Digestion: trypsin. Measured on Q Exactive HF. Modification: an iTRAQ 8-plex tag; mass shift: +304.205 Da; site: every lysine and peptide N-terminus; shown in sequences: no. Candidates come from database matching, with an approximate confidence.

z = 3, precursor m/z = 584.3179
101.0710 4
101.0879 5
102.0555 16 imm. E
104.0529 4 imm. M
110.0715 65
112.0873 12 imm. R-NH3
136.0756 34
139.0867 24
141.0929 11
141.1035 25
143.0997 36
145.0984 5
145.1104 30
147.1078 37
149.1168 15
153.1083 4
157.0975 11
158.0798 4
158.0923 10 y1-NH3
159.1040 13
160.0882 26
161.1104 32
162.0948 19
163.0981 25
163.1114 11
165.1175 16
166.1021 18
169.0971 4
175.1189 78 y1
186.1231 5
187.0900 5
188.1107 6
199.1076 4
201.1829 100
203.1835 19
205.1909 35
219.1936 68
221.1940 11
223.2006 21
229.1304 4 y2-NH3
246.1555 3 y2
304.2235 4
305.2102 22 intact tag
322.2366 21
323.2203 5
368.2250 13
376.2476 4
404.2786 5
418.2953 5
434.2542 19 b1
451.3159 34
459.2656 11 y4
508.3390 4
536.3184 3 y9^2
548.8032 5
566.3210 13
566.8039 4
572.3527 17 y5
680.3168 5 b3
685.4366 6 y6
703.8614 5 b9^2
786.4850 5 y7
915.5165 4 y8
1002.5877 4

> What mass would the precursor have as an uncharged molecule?
1749.932 Da, i.e. (m/z − 1.00728) × 3.

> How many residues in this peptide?
Its length is 12 residues.

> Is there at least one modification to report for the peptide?
No, there is none to report.

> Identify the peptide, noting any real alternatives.
* EMDRETLINVAR - 0.99

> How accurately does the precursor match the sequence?
Calculation gives m/z 584.3190, hence an error of -1.8 ppm.